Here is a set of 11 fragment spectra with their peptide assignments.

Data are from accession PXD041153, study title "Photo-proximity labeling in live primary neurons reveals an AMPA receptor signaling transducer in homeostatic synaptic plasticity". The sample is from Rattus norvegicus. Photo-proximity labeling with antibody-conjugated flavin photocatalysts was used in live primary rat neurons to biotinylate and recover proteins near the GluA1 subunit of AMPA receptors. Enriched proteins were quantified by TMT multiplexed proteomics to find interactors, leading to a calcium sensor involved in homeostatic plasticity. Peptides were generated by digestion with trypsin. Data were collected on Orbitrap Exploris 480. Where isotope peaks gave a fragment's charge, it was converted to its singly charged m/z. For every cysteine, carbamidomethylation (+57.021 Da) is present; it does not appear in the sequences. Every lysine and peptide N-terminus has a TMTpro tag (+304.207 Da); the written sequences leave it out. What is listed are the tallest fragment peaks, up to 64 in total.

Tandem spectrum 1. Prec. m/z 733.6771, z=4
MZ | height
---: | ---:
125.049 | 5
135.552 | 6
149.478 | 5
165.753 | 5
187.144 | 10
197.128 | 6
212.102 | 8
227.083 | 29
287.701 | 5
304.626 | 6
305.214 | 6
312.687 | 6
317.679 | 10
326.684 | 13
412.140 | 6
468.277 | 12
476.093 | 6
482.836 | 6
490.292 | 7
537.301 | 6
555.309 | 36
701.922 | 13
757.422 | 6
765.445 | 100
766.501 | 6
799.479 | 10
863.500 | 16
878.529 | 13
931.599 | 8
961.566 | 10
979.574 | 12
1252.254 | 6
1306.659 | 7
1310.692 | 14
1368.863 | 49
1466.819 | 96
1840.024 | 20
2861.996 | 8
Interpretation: YSPLITINENNPNLINPIKR
Estimated confidence: 0.90
Elemental formula: C120[13C]14H221N31[15N]4O37; Matched intensity: 50%; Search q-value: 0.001
Peaks accounted for: 212.10 is internal NP, 305.21 is cleaved tag, 468.28 is b1, 537.30 is b2-H2O, 555.31 is b2, 765.45 is b4, 863.50 is y12++, 878.53 is b5, 931.60 is y5, 961.57 is b6-H2O, 979.57 is b6, 1368.86 is y9, 1840.02 is y13

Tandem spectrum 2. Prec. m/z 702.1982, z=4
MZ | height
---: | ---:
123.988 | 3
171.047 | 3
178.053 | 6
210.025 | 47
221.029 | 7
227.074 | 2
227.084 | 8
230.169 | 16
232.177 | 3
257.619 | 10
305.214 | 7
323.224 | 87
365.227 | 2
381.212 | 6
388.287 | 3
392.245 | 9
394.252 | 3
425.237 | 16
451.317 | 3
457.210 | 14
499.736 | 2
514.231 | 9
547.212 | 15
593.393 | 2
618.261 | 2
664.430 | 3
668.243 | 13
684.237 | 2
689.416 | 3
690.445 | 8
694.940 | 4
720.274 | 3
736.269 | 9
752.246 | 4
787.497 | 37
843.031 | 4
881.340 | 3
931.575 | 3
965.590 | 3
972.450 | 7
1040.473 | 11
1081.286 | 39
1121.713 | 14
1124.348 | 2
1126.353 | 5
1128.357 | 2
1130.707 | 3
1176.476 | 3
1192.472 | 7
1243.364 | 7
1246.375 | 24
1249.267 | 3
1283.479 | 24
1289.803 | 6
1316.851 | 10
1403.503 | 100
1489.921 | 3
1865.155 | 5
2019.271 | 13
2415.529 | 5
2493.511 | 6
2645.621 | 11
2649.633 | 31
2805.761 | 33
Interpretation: SPLSKPAVTPKPPAAK
Estimated confidence: 0.99
Elemental formula: C105[13C]28H225N23[15N]8O32; Matched intensity: 21%; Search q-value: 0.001; Protein's organism: Rattus norvegicus
Peaks accounted for: 305.21 is cleaved tag, 392.25 is b1, 394.25 is y5++, 451.32 is y1, 593.39 is y3, 689.42 is b4, 690.45 is y4, 694.94 is b8++, 787.50 is y5, 843.03 is y11++, 1121.71 is b5, 1289.80 is b7, 1316.85 is y7, 1489.92 is b9, 2019.27 is b11, 2805.76 is p

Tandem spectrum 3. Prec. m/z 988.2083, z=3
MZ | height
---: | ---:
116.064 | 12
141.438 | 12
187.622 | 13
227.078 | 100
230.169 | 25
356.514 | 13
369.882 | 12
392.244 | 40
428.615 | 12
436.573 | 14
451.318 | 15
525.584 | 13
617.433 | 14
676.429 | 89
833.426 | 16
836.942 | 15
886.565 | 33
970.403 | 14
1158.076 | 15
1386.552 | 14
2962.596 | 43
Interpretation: SPWTSDFKDFQEPLPQK
Estimated confidence: 0.90
Elemental formula: C119[13C]21H211N25[15N]6O38; Matched intensity: 44%; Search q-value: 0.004
Peaks accounted for: 392.24 is b1, 451.32 is y1, 676.43 is y3, 836.94 is b9++, 886.57 is y5, 2962.60 is p

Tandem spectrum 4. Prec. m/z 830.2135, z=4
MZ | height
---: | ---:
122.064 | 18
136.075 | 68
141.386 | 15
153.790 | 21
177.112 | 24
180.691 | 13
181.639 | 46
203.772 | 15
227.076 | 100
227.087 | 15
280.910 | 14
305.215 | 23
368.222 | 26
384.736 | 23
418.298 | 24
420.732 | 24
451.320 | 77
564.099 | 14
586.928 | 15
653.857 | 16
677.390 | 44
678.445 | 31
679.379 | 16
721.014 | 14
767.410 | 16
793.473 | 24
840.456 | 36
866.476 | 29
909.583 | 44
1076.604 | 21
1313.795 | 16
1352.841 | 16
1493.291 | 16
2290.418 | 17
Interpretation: FPQYLQYLYQGPIVLNPWDQVK
Estimated confidence: 0.90
Elemental formula: C148[13C]14H239N31[15N]4O39; Matched intensity: 35%; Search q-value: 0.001; Protein's organism: Bos taurus
Peaks accounted for: 136.08 is immonium Y, 305.22 is cleaved tag, 451.32 is y1, 677.39 is b3, 678.45 is y3, 793.47 is y4, 840.46 is b4, 1076.60 is y6

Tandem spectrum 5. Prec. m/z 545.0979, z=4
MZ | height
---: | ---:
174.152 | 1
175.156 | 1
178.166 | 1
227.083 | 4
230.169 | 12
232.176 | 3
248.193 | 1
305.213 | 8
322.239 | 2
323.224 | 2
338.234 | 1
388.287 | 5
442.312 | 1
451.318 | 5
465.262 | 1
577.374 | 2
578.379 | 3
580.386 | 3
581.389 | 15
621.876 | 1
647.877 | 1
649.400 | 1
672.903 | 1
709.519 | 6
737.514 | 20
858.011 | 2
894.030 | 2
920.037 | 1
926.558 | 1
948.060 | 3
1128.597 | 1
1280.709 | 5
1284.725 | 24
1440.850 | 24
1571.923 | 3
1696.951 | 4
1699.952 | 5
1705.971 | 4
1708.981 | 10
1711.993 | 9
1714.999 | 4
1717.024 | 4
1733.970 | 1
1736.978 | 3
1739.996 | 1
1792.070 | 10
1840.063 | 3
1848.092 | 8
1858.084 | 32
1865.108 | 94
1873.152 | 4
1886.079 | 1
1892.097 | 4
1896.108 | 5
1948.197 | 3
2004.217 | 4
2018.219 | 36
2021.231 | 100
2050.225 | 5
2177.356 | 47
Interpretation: KPTTEEKK
Estimated confidence: 0.90
Elemental formula: C73[13C]28H173N15[15N]8O27; Matched intensity: 20%; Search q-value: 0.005
Peaks accounted for: 305.21 is cleaved tag, 442.31 is y2++, 451.32 is y1, 621.88 is y5++, 647.88 is b6++, 709.52 is a1, 737.51 is b1, 1440.85 is y7, 2177.36 is p

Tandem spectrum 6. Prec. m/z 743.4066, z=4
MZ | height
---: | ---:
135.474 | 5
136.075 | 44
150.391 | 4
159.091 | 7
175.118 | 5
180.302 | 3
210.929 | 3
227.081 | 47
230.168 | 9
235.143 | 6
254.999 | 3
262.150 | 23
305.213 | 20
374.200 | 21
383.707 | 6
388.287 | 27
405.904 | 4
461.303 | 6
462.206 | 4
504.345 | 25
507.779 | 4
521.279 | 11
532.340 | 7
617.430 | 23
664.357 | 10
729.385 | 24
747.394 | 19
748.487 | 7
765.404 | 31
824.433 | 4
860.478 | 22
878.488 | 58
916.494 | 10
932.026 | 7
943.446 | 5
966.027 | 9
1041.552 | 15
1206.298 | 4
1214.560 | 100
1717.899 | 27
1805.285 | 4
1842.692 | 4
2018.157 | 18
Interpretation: SGGGTTLYVLAKPSSPEVSGPDSR
Estimated confidence: 0.90
Elemental formula: C117[13C]14H214N30[15N]4O43; Matched intensity: 62%; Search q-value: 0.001; Protein's organism: Rattus norvegicus
Peaks accounted for: 136.08 is immonium Y, 175.12 is y1, 262.15 is y2, 305.21 is cleaved tag, 504.35 is internal AK, 617.43 is internal LAK, 664.36 is b5, 747.39 is b6-H2O, 765.40 is b6, 860.48 is b7-H2O, 878.49 is b7, 943.45 is y9, 1041.55 is b8, 1214.56 is y12, 1717.90 is y14

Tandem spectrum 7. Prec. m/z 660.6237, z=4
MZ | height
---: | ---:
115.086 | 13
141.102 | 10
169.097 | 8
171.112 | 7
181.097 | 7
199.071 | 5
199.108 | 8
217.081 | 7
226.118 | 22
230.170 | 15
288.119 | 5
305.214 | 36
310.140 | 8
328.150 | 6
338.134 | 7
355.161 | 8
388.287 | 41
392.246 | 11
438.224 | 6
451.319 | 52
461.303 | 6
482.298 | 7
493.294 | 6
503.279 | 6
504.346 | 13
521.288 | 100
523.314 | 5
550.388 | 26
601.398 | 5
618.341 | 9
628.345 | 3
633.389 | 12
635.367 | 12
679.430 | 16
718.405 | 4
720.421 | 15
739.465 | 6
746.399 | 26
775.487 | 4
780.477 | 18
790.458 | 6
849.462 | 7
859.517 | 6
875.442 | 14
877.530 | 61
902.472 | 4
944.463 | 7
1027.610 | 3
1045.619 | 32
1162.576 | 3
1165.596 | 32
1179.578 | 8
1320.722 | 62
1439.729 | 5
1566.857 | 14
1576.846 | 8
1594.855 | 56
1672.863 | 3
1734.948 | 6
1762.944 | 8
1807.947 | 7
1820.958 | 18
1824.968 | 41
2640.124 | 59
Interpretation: SEPQESEAKPAPTEVK
Estimated confidence: 0.99
Elemental formula: C97[13C]21H194N22[15N]6O38; Matched intensity: 65%; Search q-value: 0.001; Protein's organism: Rattus norvegicus
Peaks accounted for: 141.10 is internal PA-CO, 169.10 is internal PA, 171.11 is internal PT-CO, 181.10 is internal PT-H2O, 199.07 is internal ES-H2O, 199.11 is internal PT, 217.08 is internal ES, 226.12 is internal PQ, 288.12 is internal SEA, 305.21 is cleaved tag, 310.14 is internal PTE-H2O, 328.15 is internal PTE, 355.16 is internal EPQ, 392.25 is b1, 451.32 is y1, 493.29 is a2, 503.28 is b2-H2O, 504.35 is internal AK, 521.29 is b2, 523.31 is y7++, 550.39 is y2, 601.40 is internal AKP, 618.34 is b3, 633.39 is internal EAK, 679.43 is y3, 718.41 is a4, 720.42 is internal SEAK, 739.47 is y8++, 746.40 is b4, 780.48 is y4, 859.52 is y5-H2O, 875.44 is b5, 877.53 is y5, 944.46 is b6-H2O, 1027.61 is y7-H2O, 1045.62 is y7, 1566.86 is a9, 1576.85 is b9-H2O, 1594.86 is b9, 1734.95 is a11, 1762.94 is b11

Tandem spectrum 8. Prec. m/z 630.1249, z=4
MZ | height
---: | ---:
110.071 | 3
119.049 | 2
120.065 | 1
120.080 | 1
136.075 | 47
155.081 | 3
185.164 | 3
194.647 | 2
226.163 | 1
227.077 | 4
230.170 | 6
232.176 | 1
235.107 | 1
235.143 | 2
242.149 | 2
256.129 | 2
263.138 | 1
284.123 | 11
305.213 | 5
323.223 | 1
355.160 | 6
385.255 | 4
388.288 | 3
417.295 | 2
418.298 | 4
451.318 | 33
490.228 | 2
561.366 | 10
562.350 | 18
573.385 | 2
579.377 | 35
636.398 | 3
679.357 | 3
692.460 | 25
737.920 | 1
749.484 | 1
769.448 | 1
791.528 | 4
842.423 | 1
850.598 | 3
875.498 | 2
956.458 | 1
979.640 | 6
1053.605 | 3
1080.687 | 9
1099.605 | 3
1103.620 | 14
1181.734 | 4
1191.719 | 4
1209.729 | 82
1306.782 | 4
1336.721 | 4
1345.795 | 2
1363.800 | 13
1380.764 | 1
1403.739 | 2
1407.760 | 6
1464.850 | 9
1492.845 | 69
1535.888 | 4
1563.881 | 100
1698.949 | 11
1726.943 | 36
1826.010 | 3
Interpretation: LKETEPGEAYVIQK
Estimated confidence: 0.99
Elemental formula: C96[13C]21H192N20[15N]6O33; Matched intensity: 87%; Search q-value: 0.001; Protein's organism: Rattus norvegicus
Peaks accounted for: 136.08 is immonium Y, 155.08 is internal PG, 226.16 is y1++, 235.11 is internal AY, 235.14 is internal YV-CO, 242.15 is internal IQ, 263.14 is internal YV, 284.12 is internal EPG, 305.21 is cleaved tag, 355.16 is internal PGEA, 418.30 is b1, 451.32 is y1, 561.37 is y2-H2O, 562.35 is y2-NH3, 579.38 is y2, 692.46 is y3, 737.92 is b8-H2O++, 791.53 is y4, 850.60 is b2, 979.64 is b3, 1080.69 is b4, 1181.73 is a5, 1191.72 is b5-H2O, 1209.73 is b5, 1306.78 is b6, 1345.80 is b7-H2O, 1363.80 is b7, 1464.85 is a8, 1492.85 is b8, 1535.89 is a9, 1563.88 is b9, 1698.95 is a10, 1726.94 is b10, 1826.01 is b11

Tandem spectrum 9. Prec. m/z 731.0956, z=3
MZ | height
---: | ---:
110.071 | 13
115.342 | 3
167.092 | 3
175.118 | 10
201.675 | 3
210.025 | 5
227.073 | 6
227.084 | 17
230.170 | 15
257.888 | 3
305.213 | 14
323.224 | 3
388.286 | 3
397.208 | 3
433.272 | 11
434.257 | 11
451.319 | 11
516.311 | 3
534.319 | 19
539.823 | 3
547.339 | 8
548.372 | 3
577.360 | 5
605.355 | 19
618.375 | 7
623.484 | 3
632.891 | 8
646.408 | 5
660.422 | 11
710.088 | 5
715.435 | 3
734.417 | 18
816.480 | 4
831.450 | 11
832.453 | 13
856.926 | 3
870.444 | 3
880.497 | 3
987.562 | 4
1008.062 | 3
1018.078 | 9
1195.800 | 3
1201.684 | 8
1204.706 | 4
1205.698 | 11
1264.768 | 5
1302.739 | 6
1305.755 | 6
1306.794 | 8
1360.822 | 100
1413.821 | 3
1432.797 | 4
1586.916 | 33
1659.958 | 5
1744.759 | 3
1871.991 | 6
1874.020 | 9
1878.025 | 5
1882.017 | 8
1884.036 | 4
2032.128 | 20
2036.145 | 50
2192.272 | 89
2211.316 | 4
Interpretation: QTAPEPPKPYSLVR
Estimated confidence: 0.90
Elemental formula: C88[13C]14H165N21[15N]4O27; Matched intensity: 35%; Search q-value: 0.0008
Peaks accounted for: 175.12 is y1, 305.21 is cleaved tag, 433.27 is b1, 516.31 is b2-H2O, 534.32 is b2, 577.36 is a3, 605.36 is b3, 734.42 is y6, 831.45 is b5, 1360.82 is y9, 1586.92 is y11

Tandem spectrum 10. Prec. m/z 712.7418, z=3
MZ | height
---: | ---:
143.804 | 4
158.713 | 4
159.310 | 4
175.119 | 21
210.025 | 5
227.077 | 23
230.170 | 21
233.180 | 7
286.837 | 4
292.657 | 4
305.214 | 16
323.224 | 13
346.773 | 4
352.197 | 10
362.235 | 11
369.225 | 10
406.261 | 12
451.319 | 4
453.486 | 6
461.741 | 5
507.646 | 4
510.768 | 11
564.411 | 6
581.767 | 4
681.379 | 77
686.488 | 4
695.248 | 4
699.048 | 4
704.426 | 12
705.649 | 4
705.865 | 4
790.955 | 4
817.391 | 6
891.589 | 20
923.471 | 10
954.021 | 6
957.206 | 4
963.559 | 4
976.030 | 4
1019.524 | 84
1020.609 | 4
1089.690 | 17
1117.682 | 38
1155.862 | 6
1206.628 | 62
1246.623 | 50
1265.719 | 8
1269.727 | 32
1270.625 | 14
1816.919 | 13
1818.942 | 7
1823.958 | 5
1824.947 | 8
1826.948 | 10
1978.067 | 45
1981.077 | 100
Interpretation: GPKPEPPGSGSPAPPR
Estimated confidence: 0.90
Elemental formula: C83[13C]14H156N22[15N]4O27; Matched intensity: 26%; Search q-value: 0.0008
Peaks accounted for: 175.12 is y1, 305.21 is cleaved tag, 352.20 is y3-NH3, 362.24 is b1, 369.23 is y3, 461.74 is y10++, 891.59 is b3, 1019.52 is y11, 1089.69 is a5, 1117.68 is b5

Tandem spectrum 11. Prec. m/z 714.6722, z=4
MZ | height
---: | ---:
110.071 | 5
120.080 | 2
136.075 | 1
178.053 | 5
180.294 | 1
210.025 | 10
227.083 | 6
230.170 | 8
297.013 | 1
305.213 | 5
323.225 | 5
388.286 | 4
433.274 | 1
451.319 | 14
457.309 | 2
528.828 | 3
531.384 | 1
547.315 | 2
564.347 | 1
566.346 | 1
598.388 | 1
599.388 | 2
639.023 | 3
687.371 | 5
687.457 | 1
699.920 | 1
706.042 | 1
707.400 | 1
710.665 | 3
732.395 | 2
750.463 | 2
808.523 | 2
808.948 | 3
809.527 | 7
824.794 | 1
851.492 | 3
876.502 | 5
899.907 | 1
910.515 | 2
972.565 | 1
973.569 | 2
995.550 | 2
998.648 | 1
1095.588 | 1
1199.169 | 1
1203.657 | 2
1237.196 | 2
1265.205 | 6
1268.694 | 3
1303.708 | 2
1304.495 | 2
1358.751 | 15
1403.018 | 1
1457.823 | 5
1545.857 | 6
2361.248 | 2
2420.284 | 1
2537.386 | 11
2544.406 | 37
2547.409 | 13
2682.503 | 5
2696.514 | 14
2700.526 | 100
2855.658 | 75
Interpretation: GKFNTSDVSAIEKDK
Estimated confidence: 0.90
Elemental formula: C102[13C]28H215N23[15N]8O38; Matched intensity: 28%; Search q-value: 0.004; Protein's organism: Rattus norvegicus
Peaks accounted for: 120.08 is immonium F, 305.21 is cleaved tag, 451.32 is y1, 564.35 is y4++, 566.35 is y2, 639.02 is y12+++, 699.92 is y7++, 998.65 is y3, 1358.75 is b7, 1457.82 is b8, 2855.66 is p